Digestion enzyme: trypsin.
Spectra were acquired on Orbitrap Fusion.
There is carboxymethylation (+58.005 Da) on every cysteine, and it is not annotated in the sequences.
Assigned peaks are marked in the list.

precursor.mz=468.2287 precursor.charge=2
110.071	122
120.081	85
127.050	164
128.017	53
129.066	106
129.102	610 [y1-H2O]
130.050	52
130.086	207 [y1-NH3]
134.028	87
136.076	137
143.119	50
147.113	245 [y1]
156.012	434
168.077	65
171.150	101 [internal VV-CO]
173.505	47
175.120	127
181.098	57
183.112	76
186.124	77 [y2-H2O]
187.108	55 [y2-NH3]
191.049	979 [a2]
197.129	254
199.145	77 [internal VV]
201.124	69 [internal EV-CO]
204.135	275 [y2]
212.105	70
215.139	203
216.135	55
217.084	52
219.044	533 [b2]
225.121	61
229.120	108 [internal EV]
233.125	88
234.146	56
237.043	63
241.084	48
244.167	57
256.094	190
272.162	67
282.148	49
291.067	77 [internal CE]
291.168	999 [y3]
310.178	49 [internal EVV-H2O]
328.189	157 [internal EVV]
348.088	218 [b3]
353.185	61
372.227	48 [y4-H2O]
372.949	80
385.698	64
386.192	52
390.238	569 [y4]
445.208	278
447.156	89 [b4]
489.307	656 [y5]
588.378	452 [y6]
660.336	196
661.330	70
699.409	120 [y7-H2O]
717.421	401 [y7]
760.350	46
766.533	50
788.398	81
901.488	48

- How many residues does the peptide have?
  9 residues long.

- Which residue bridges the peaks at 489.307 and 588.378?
  The gap equals 99.071 and corresponds to valine (V), which has a residue mass of 99.068.

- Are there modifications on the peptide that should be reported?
  No, none to report.

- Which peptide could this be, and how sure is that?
  GCEVVVSGK - 0.99